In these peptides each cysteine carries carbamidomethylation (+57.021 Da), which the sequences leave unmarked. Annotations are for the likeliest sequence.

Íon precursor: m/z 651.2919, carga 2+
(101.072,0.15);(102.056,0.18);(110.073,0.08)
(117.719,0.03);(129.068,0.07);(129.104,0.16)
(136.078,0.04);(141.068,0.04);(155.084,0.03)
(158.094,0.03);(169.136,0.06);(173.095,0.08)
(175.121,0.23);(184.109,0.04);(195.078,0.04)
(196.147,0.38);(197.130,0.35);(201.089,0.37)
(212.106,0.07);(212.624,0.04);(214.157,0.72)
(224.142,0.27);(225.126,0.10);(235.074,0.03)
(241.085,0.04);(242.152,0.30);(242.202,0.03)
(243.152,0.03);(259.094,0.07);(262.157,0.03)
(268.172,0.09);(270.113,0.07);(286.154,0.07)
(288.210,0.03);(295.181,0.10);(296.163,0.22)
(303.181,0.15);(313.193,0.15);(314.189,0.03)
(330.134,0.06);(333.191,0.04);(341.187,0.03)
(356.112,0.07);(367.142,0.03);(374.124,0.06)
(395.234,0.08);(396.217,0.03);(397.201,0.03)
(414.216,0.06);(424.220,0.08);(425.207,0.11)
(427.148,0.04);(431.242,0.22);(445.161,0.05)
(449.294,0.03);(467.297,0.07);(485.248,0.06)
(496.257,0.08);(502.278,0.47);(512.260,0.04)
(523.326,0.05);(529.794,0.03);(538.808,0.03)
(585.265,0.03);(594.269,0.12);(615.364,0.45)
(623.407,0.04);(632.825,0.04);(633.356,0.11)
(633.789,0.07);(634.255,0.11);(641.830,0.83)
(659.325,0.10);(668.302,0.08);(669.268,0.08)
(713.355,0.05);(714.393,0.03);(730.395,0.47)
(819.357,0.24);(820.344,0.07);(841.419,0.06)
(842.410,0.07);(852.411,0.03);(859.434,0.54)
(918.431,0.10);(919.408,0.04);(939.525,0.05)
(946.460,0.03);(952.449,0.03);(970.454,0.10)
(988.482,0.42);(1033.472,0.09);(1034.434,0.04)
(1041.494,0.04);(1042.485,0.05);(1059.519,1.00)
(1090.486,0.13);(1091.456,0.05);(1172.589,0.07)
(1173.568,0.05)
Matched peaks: 136.078 = imm(Y) | 158.094 = y1-NH3+ | 175.121 = y1+ | 184.109 = a2+ | 195.078 = b2-NH3+ | 212.106 = b2+ | 262.157 = y2+ | 333.191 = y3+ | 496.257 = y4+ | 585.265 = y10-H2O++ | 594.269 = y10++ | 659.325 = y5+ | 819.357 = y6+ | 918.431 = y7+ | 1090.486 = y9+
Peptide candidates: {"NPGDVCYYASR": "90%"}
Elemental formula: C55H80N16O19S
Calculated monoisotopic mass: 1300.5506 Da
Precursor mass error: +14.3 ppm
Share of listed intensity explained: 10%
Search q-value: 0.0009
From protein: Collagen alpha-2(IV) chain (COL4A2, P08572)
Position in protein: 1550-1560

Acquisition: Organism of origin: Homo sapiens. Recorded for this sample: strain: HK-2; material: cells. Digestion enzyme: trypsin. The mass spectrometer used was Q Exactive, with HCD as the fragmentation method.